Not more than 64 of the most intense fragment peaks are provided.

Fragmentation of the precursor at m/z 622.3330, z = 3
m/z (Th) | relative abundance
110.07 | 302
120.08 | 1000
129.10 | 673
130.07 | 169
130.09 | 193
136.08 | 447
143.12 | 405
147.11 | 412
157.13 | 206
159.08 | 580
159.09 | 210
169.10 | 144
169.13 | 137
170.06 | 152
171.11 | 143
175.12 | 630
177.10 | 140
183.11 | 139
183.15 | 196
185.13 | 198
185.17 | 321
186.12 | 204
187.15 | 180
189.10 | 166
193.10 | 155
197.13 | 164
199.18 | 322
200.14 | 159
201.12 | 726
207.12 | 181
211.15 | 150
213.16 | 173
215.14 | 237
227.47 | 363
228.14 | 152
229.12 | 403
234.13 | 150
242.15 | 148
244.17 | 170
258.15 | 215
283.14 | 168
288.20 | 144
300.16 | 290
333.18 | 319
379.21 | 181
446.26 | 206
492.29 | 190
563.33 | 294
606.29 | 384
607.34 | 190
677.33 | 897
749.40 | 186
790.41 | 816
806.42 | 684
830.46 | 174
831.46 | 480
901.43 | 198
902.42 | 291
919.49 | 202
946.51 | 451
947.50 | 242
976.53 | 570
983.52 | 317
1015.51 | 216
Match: VAHALAE(+57.02)GLGVIAC(+57.02)IGEK (0.90)
PTMs: carbamidomethylation on E7 and carbamidomethylation on C14 | Precursor error: -5.6 ppm | Share of listed intensity explained: 42% | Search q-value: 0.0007 | Protein match: Triosephosphate isomerase (TPI1, P60174) | Residues: 114-131 | Residues whose order the peaks leave open: V1-A2, H3-A4, G16-E17
Annotated peaks:
110.07,immonium H
129.10,y1-H2O
130.09,y1-NH3
143.12,a2
147.11,y1
171.11,b2
228.14,GLG internal
258.15,y2-H2O
300.16,IGE internal
333.18,y3
379.21,b4
446.26,y4
492.29,b5
563.33,b6
606.29,y5
677.33,y6
749.40,b7
790.41,y7
806.42,b8
919.49,b9
946.51,y9
976.53,b10

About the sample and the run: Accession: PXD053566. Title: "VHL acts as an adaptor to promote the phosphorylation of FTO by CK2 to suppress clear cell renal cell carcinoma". Organism of origin: Homo sapiens. Peptides separated by nano-LC and analysed on a Q Exactive HF-X with nanospray ESI; full scan m/z 350-1500 at 60000 resolution, top-40 HCD MS/MS at 15000 resolution, NCE 27%. Cleavage enzyme: trypsin. Fragmented by HCD.